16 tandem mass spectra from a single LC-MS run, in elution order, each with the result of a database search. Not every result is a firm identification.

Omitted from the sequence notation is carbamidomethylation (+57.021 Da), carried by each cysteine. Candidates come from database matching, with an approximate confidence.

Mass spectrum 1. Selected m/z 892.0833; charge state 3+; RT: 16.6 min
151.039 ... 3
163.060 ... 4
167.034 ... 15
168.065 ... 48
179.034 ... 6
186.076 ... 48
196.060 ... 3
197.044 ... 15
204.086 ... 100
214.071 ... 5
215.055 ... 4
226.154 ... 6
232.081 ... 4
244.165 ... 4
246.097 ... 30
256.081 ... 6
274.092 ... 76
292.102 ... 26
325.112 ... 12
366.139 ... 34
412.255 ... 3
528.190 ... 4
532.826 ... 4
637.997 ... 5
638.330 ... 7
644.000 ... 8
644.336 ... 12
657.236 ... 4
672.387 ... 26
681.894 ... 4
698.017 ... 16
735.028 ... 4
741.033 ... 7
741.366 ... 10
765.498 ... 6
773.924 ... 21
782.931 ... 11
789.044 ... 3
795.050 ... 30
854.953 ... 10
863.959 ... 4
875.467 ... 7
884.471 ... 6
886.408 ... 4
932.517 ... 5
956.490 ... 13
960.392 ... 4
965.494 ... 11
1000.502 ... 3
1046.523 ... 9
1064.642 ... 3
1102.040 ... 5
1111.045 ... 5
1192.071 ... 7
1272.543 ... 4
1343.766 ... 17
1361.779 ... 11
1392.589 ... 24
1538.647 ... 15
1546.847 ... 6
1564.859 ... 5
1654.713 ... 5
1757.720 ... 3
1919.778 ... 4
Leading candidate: unidentified

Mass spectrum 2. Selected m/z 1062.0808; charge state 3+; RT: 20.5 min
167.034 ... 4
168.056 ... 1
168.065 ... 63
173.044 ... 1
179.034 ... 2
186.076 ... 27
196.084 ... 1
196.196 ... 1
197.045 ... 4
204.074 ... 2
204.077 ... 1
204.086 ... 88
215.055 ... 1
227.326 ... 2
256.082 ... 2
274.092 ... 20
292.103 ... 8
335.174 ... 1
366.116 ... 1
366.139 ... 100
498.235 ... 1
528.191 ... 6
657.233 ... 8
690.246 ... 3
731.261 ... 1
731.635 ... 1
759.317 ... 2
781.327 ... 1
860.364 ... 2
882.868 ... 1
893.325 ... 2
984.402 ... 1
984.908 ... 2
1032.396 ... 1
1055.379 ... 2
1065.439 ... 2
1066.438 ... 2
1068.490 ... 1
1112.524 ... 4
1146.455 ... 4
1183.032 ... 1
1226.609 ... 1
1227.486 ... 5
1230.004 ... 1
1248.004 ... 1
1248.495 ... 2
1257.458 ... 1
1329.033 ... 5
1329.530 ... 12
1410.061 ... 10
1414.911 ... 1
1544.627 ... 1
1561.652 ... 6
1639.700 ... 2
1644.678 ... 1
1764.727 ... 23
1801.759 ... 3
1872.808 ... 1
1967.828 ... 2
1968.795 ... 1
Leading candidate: ISEENETTCYMGK plus an N-glycan near 1623 Da; its composition is open
Probability correct: 0.90
Interpreted peaks: oxonium HexNAc-2H2O 168.07 | oxonium HexNAc-H2O 186.08 | oxonium HexNAc 204.09 | y3 335.17 | oxonium HexHexNAc 366.14 | y4 498.24 | oxonium Hex2HexNAc 528.19 | y6 759.32 | Y0++ 781.33 | y7 860.36 | Y1++ 882.87 | Y2++ 984.40 | Y2++ 13C 984.91 | Y3++ 1065.44 | Y4++ 1146.46 | b10 1227.49 | Y0 1561.65 | Y1 1764.73 | Y2 1967.83

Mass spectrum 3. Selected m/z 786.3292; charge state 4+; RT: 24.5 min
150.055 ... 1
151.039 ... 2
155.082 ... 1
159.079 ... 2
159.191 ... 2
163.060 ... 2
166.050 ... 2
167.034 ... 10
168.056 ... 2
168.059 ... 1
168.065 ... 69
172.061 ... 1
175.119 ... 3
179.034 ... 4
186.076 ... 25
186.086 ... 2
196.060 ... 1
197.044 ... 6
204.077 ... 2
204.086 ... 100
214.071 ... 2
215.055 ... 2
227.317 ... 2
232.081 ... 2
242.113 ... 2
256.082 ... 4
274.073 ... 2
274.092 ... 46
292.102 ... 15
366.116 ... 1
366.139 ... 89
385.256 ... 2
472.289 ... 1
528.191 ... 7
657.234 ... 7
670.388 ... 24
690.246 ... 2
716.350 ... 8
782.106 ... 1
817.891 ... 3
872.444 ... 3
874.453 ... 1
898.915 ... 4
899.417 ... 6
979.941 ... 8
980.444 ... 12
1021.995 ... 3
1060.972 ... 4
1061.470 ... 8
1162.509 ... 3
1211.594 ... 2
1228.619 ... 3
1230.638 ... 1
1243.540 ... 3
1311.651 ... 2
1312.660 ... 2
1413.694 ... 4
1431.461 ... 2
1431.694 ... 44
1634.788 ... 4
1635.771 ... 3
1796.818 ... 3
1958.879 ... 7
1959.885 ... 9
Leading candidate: EN[Glycan:HexNAc4Hex5NeuAc1]ISDPTSPLR
Probability correct: 0.90
Interpreted peaks: oxonium HexNAc-2H2O 168.07 | y1 175.12 | oxonium HexNAc-H2O 186.08 | oxonium HexNAc 204.09 | oxonium NeuAc-H2O 274.09 | oxonium NeuAc 292.10 | oxonium HexHexNAc 366.14 | y3 385.26 | y4 472.29 | oxonium Hex2HexNAc 528.19 | oxonium HexHexNAcNeuAc 657.23 | y6 670.39 | Y1++ 716.35 | Y2++ 817.89 | y8 872.44 | Y3++ 898.92 | Y3++ 13C 899.42 | Y4++ 979.94 | Y4++ 13C 980.44 | Y5++ 1060.97 | Y5++ 13C 1061.47 | Y0 1228.62 | Y1 1431.69 | Y2 1634.79 | Y3 1796.82 | Y4 1958.88 | Y4 13C 1959.89

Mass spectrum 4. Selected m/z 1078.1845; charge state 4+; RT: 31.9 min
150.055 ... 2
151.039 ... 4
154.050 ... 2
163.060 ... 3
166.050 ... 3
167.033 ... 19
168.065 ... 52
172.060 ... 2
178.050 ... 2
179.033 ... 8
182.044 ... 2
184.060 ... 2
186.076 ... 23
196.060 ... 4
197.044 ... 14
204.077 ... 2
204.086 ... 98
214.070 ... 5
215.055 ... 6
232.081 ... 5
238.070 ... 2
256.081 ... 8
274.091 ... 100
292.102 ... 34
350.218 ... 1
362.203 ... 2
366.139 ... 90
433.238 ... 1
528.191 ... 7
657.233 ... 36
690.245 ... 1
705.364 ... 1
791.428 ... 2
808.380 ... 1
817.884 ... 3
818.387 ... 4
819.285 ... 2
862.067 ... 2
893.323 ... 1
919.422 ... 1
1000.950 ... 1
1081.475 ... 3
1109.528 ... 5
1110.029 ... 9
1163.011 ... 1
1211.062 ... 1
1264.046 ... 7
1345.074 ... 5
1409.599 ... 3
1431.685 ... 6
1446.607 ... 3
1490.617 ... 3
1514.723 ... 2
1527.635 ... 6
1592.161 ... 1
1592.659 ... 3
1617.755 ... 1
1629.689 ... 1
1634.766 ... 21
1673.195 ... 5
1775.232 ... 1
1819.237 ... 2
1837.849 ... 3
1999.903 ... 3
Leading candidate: unidentified

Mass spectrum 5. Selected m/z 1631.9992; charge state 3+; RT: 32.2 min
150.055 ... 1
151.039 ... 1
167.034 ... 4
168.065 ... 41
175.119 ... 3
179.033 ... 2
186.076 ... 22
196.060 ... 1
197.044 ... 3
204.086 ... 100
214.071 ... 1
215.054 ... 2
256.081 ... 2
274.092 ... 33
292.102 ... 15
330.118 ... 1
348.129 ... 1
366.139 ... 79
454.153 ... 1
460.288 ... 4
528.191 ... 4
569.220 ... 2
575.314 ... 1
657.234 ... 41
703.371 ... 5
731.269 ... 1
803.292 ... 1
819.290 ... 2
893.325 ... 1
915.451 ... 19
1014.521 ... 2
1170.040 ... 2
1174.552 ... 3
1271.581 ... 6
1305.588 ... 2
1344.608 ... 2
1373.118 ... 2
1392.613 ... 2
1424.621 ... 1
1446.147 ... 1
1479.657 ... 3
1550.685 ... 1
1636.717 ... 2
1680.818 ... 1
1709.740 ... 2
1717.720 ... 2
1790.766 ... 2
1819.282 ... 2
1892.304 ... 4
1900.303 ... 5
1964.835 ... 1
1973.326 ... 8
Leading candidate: GLTFQQN[Glycan:HexNAc5Hex5Fuc1NeuAc2]ASSMCVPDQDTAIR isolated at M+1
Probability correct: 0.90
Interpreted peaks: oxonium HexNAc-2H2O 168.07 | y1 175.12 | oxonium HexNAc-H2O 186.08 | oxonium HexNAc 204.09 | oxonium NeuAc-H2O 274.09 | oxonium NeuAc 292.10 | oxonium HexHexNAc 366.14 | y4 460.29 | oxonium Hex2HexNAc 528.19 | y5 575.31 | oxonium HexHexNAcNeuAc 657.23 | y6 703.37 | y8 915.45 | y9 1014.52 | Y0++ 1170.04 | y10 1174.55 | Y1++ 1271.58 | y11 1305.59 | Y1+Fuc++ 1344.61 | Y2++ 1373.12 | y12 1392.61 | b13 1424.62 | Y2+Fuc++ 1446.15 | y13 1479.66 | y14 1550.69 | b15 1636.72

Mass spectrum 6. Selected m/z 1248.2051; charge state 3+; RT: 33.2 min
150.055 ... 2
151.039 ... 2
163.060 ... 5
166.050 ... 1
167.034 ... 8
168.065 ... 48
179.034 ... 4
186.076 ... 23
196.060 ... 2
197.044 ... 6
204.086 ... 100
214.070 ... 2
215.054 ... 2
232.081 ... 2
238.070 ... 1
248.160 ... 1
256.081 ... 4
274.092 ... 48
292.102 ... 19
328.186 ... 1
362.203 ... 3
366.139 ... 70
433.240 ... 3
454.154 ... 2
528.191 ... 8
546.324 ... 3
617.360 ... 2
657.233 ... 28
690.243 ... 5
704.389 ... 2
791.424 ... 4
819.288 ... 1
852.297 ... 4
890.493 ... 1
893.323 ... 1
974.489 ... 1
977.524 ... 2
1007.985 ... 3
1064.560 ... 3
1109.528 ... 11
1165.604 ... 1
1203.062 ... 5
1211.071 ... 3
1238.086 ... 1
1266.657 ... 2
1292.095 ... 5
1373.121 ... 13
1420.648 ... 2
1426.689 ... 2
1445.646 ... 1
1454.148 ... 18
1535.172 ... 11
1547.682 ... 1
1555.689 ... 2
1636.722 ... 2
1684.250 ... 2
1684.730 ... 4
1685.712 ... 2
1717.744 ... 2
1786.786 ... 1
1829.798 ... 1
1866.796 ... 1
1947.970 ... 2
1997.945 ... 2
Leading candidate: VIDFNCTTSSVSSALANTK with an N-glycan of about 1728 Da, composition not settled
Probability correct: 0.90
Interpreted peaks: oxonium HexNAc-2H2O 168.07 | oxonium HexNAc-H2O 186.08 | oxonium HexNAc 204.09 | y2 248.16 | b3 328.19 | y3 362.20 | oxonium HexHexNAc 366.14 | y4 433.24 | oxonium Hex2HexNAc 528.19 | y5 546.32 | y6 617.36 | y7 704.39 | y8 791.42 | y9 890.49 | y10 977.52 | Y0++ 1007.99 | y11 1064.56 | Y1++ 1109.53 | y12 1165.60 | Y2++ 1211.07 | y13 1266.66 | Y3++ 1292.10 | Y4++ 1373.12 | y14 1426.69 | Y5++ 1454.15

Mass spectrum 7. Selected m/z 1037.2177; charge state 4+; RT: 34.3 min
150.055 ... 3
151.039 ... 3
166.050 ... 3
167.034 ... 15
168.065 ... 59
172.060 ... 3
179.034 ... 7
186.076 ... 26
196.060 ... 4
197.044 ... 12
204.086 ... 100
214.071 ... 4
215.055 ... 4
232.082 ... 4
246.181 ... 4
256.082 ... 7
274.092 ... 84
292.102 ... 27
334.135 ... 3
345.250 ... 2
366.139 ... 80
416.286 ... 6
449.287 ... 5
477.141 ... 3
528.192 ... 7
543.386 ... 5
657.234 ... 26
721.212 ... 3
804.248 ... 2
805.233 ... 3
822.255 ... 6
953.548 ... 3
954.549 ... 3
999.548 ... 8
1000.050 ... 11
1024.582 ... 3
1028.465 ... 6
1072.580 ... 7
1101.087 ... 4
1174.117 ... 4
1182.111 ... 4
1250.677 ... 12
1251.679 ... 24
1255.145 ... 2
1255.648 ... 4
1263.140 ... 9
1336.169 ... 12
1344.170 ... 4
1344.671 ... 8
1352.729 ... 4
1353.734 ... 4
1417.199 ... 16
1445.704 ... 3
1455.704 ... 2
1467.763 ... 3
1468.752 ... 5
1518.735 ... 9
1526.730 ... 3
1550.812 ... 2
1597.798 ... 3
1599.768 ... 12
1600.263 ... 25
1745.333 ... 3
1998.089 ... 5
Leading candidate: no peptide assigned

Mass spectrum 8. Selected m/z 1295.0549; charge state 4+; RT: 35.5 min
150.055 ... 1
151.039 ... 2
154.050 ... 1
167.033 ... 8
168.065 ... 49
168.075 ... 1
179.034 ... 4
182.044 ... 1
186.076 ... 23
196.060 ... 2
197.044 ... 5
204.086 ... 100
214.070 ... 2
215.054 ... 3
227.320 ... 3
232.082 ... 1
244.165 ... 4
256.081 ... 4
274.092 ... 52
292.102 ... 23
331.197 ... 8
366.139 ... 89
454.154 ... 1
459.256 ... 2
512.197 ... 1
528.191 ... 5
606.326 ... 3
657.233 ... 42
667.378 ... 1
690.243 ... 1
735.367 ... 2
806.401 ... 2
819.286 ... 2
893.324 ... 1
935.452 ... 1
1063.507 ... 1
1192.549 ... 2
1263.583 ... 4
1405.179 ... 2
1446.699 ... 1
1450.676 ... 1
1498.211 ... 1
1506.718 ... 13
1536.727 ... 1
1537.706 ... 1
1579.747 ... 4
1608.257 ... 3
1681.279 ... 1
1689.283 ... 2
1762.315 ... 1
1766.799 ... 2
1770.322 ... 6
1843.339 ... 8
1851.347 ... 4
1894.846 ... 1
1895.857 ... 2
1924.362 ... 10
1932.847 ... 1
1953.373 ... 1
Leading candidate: LPTQNITFQTESSVAEQEAEFQSPK carrying about 2368 Da of N-glycan of unsettled composition
Probability correct: 0.90
Interpreted peaks: oxonium HexNAc-2H2O 168.07 | oxonium HexNAc-H2O 186.08 | oxonium HexNAc 204.09 | y2 244.17 | oxonium NeuAc-H2O 274.09 | oxonium NeuAc 292.10 | y3 331.20 | oxonium HexHexNAc 366.14 | y4 459.26 | oxonium HexHexNAcFuc 512.20 | oxonium Hex2HexNAc 528.19 | y5 606.33 | oxonium HexHexNAcNeuAc 657.23 | b6 667.38 | y6 735.37 | y7 806.40 | y8 935.45 | y9 1063.51 | y10 1192.55 | y11 1263.58 | Y0++ 1405.18 | Y1++ 1506.72 | y14 1536.73 | Y1+Fuc++ 1579.75 | Y2++ 1608.26 | Y2+Fuc++ 1681.28 | Y3++ 1689.28 | y16 1766.80 | Y4++ 1770.32 | Y5++ 1851.35 | y17 1894.85 | y17 13C 1895.86

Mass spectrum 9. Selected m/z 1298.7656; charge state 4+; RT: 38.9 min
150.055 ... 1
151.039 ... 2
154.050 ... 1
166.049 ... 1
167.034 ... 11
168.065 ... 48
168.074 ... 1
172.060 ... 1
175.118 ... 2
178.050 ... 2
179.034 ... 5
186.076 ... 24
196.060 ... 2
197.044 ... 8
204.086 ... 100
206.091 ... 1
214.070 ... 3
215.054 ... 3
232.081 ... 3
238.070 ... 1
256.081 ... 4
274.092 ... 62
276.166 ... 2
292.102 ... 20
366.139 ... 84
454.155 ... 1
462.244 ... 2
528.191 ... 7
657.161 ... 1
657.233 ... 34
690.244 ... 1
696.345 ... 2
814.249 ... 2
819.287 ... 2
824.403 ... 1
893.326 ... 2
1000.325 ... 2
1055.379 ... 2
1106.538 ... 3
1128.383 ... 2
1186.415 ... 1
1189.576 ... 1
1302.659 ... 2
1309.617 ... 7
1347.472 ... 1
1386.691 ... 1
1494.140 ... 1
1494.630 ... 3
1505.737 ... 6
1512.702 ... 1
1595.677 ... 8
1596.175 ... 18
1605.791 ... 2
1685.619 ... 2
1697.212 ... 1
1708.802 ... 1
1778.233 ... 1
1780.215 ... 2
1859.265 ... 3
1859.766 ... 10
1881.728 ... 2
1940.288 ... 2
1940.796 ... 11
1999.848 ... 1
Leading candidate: GCSCFSDWQGPGCSVPVPAN[Glycan:HexNAc4Hex5NeuAc2]QSFWTR
Probability correct: 0.90
Interpreted peaks: oxonium HexNAc-2H2O 168.07 | y1 175.12 | oxonium HexNAc-H2O 186.08 | oxonium HexNAc 204.09 | oxonium NeuAc-H2O 274.09 | y2 276.17 | oxonium NeuAc 292.10 | oxonium HexHexNAc 366.14 | y3 462.24 | oxonium Hex2HexNAc 528.19 | oxonium HexHexNAcNeuAc 657.23 | y5 696.35 | b7 814.25 | y6 824.40 | b8 1000.33 | y9 1106.54 | b9 1128.38 | y11 1302.66 | Y0++ 1494.14 | Y0++ 13C 1494.63 | Y1++ 1595.68 | Y1++ 13C 1596.18 | b15 1685.62 | Y2++ 1697.21 | Y3++ 1778.23 | Y4++ 1859.27 | Y4++ 13C 1859.77 | b17 1881.73 | Y5++ 1940.29 | Y5++ 13C 1940.80

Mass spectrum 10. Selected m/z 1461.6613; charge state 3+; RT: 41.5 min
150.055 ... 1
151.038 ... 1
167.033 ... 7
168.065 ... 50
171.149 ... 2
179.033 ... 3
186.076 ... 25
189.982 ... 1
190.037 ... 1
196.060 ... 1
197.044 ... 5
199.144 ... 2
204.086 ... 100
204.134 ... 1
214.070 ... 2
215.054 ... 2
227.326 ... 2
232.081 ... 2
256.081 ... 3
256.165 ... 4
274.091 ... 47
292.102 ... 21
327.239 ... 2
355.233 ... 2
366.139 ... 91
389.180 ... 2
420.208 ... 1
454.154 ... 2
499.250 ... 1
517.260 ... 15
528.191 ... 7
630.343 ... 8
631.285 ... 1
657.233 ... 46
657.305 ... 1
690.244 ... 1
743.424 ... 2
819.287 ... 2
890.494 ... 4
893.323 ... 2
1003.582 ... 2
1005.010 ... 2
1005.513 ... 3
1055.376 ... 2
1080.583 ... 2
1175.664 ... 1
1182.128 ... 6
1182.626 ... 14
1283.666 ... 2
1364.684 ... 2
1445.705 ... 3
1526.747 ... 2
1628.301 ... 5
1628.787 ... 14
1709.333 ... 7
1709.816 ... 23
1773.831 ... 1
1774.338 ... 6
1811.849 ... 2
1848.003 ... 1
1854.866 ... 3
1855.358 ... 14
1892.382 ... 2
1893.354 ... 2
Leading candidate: VVGVPYQGNATALFILPSEGK carrying about 2223 Da of N-glycan of unsettled composition
Probability correct: 0.90
Interpreted peaks: oxonium HexNAc-2H2O 168.07 | a2 171.15 | oxonium HexNAc-H2O 186.08 | b2 199.14 | oxonium HexNAc 204.09 | y2 204.13 | b3 256.17 | a4 327.24 | b4 355.23 | oxonium HexHexNAc 366.14 | internal PYQ 389.18 | y4 420.21 | y5-H2O 499.25 | y5 517.26 | oxonium Hex2HexNAc 528.19 | y6 630.34 | internal PYQGNA 631.29 | y7 743.42 | y8 890.49 | y9 1003.58 | Y0++ 1080.58 | y11 1175.66 | Y1++ 1182.13 | Y1++ 13C 1182.63 | Y2++ 1283.67 | Y3++ 1364.68 | Y4++ 1445.71 | Y5++ 1526.75

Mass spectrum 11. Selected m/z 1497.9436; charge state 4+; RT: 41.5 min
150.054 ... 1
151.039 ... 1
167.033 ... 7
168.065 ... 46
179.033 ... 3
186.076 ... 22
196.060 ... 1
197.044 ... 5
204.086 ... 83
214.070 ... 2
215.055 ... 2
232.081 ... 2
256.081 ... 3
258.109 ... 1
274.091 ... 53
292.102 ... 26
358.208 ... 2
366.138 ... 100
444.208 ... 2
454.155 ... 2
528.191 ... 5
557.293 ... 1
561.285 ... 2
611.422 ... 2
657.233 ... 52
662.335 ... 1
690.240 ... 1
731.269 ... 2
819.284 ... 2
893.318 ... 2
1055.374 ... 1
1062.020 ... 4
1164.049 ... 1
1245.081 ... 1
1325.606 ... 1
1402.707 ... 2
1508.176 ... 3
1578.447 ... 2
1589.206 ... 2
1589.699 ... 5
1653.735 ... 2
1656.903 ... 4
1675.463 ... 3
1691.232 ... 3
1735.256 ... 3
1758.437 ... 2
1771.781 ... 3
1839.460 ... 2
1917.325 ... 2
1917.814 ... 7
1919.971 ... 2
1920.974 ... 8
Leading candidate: none found

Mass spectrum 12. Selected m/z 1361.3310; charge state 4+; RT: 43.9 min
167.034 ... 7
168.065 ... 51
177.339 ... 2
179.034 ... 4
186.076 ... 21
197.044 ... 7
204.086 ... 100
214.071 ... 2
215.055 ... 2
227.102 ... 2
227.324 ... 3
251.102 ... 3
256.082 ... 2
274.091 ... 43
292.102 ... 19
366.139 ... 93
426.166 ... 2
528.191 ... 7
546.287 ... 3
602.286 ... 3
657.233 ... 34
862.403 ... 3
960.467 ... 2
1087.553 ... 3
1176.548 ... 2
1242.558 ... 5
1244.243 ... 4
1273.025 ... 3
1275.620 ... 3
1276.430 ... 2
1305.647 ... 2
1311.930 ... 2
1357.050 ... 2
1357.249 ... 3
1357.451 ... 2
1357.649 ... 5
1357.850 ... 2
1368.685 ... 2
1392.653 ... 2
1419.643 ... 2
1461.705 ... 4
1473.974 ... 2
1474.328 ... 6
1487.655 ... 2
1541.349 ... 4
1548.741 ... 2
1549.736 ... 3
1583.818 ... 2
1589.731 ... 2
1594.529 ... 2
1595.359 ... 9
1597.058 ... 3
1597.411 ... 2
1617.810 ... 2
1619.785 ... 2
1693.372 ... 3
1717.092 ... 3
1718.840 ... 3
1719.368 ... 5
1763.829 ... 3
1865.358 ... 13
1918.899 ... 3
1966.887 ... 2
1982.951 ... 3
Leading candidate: NCGVN[Glycan:HexNAc4Hex5NeuAc1]CSGDVFTALIGEIASPNYPKPYPENSR isolated at M+2
Probability correct: 0.90
Interpreted peaks: oxonium HexNAc-2H2O 168.07 | oxonium HexNAc-H2O 186.08 | oxonium HexNAc 204.09 | internal PE 227.10 | oxonium NeuAc-H2O 274.09 | oxonium NeuAc 292.10 | oxonium HexHexNAc 366.14 | oxonium Hex2HexNAc 528.19 | y5 602.29 | oxonium HexHexNAcNeuAc 657.23 | y7 862.40 | y9 1087.55 | Y4+++ 1419.64 | y12 1461.71 | y13 1548.74 | y13 13C 1549.74 | y29-NH3++ 1589.73 | y14 1619.79 | Y0++ 1763.83 | Y1++ 1865.36 | y17 1918.90 | Y2++ 1966.89

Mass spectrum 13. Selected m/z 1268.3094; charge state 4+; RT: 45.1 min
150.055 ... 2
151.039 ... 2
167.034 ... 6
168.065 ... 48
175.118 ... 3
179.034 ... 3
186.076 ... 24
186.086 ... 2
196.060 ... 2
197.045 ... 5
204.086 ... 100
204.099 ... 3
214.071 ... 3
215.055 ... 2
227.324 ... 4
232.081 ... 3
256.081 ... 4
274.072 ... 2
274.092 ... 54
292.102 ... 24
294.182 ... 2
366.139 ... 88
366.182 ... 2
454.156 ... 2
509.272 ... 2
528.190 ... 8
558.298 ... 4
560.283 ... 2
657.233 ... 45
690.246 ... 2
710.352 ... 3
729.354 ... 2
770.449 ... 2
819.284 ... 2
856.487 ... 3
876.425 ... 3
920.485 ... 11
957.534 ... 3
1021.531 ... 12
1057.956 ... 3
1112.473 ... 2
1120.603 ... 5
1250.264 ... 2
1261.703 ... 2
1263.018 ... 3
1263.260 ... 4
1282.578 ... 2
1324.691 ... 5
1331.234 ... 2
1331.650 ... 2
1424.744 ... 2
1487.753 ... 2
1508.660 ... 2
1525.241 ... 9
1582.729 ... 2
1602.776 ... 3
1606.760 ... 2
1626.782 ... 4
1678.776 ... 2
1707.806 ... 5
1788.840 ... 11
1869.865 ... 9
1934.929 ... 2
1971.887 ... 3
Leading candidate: ANLSSQALQMSLDYGFVTPLTSM[Oxidation]SIR, glycosylated (about 2223 Da of glycan, composition uncertain), taking the precursor as the M+1 isotope peak
Probability correct: 0.90
Interpreted peaks: oxonium HexNAc-2H2O 168.07 | y1 175.12 | oxonium HexNAc-H2O 186.08 | b2 186.09 | oxonium HexNAc 204.09 | oxonium HexHexNAc 366.14 | oxonium Hex2HexNAc 528.19 | y6 710.35 | y8-CH4SO 856.49 | y8 920.49 | y9-CH4SO 957.53 | y9 1021.53 | y10 1120.60 | y12 1324.69 | y13 1487.75 | Y1++ 1525.24 | y14 1602.78 | Y2++ 1626.78 | Y3++ 1707.81 | Y4++ 1788.84 | Y5++ 1869.87

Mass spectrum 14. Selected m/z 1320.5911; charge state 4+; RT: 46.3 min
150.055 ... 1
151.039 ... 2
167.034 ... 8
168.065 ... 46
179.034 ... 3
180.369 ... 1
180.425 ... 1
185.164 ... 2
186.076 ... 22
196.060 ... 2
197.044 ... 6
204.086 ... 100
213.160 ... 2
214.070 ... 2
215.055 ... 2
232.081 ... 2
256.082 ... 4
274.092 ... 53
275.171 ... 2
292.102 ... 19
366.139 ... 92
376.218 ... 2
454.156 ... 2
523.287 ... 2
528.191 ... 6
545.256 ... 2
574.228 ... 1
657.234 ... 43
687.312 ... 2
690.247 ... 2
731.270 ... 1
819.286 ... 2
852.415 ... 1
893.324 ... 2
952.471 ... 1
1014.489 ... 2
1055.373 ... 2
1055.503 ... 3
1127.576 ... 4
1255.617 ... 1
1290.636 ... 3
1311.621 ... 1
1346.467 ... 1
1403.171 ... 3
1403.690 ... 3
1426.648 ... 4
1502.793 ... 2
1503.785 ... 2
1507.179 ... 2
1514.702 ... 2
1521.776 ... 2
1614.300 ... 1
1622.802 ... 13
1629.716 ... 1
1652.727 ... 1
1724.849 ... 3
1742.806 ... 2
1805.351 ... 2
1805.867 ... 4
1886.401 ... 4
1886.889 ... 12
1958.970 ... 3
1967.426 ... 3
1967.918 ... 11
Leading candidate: IVLDPSGSMNIYLVLDGSDSIGASNFTGAK, glycosylated (about 2238 Da of glycan, composition uncertain)
Probability correct: 0.90
Interpreted peaks: oxonium HexNAc-2H2O 168.07 | a2 185.16 | oxonium HexNAc-H2O 186.08 | oxonium HexNAc 204.09 | b2 213.16 | oxonium NeuAc-H2O 274.09 | y3 275.17 | oxonium NeuAc 292.10 | oxonium HexHexNAc 366.14 | y4 376.22 | y5 523.29 | oxonium Hex2HexNAc 528.19 | internal PSGSMN 574.23 | oxonium HexHexNAcNeuAc 657.23 | y9 852.42 | b10 1014.49 | b11 1127.58 | b12 1290.64 | y14 1311.62 | y15 1426.65 | b14 1502.79 | b14 13C 1503.79 | Y1++ 1622.80 | Y3++ 1805.35 | Y3++ 13C 1805.87 | Y4++ 1886.40 | Y4++ 13C 1886.89 | Y5++ 1967.43 | Y5++ 13C 1967.92

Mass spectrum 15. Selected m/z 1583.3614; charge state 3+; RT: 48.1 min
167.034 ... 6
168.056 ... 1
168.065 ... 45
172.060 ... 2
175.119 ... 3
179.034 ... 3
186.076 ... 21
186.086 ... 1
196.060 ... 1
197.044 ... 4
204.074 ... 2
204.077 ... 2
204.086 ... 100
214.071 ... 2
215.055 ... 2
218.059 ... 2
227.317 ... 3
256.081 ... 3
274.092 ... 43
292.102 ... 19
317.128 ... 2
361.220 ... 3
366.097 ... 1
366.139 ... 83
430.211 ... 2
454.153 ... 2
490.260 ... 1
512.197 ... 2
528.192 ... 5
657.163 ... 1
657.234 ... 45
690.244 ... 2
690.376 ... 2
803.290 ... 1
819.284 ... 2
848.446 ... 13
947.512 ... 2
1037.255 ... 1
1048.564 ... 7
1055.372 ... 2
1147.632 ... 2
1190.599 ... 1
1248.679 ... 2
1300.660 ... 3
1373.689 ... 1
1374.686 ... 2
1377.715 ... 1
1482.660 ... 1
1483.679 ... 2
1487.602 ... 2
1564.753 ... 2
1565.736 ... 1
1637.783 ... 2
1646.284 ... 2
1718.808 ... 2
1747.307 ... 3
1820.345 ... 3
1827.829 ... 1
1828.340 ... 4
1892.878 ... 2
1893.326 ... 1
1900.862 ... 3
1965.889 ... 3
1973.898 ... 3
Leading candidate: GCVLLSYLN[Glycan:HexNAc4Hex5Fuc1NeuAc2]ETVTVSASLESVR
Probability correct: 0.90
Interpreted peaks: oxonium HexNAc-2H2O 168.07 | y1 175.12 | oxonium HexNAc-H2O 186.08 | oxonium HexNAc 204.09 | b2 218.06 | oxonium NeuAc-H2O 274.09 | oxonium NeuAc 292.10 | b3 317.13 | y3 361.22 | oxonium HexHexNAc 366.14 | b4 430.21 | y4 490.26 | oxonium HexHexNAcFuc 512.20 | oxonium Hex2HexNAc 528.19 | oxonium HexHexNAcNeuAc 657.23 | y6 690.38 | y8 848.45 | y9 947.51 | y10 1048.56 | y11 1147.63 | y12 1248.68 | Y1++ 1300.66 | Y1+Fuc++ 1373.69 | y13 1377.72

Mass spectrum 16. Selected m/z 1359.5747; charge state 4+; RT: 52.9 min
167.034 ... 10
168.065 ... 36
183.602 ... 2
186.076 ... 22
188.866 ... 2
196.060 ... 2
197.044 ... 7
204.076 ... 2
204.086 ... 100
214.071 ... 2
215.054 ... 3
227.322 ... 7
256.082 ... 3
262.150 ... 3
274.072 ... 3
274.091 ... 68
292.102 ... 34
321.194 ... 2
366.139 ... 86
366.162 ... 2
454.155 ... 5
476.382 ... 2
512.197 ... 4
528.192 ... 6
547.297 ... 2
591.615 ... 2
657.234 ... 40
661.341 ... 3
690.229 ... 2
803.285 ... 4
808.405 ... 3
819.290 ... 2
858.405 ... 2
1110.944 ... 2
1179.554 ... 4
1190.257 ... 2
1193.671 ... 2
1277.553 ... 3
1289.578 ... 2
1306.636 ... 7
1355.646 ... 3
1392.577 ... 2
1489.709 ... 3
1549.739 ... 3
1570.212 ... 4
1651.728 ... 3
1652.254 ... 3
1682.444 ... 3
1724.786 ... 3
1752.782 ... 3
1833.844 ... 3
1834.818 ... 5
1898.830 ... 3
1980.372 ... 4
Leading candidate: MLNTSSLLEQLNEQFNWVSR plus an N-glycan near 3026 Da; its composition is open
Probability correct: 0.90
Interpreted peaks: oxonium HexNAc-2H2O 168.07 | oxonium HexNAc-H2O 186.08 | oxonium HexNAc 204.09 | y2 262.15 | oxonium HexHexNAc 366.14 | oxonium HexHexNAcFuc 512.20 | oxonium Hex2HexNAc 528.19 | y4 547.30 | y5 661.34 | y6 808.41 | y9 1179.55 | Y1++ 1306.64 | y12 1549.74 | Y4++ 1570.21

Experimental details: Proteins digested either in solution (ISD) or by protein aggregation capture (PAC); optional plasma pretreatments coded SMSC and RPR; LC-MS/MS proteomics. Sample details: material: plasma. Enzyme: trypsin. Precursors were fragmented using HCD.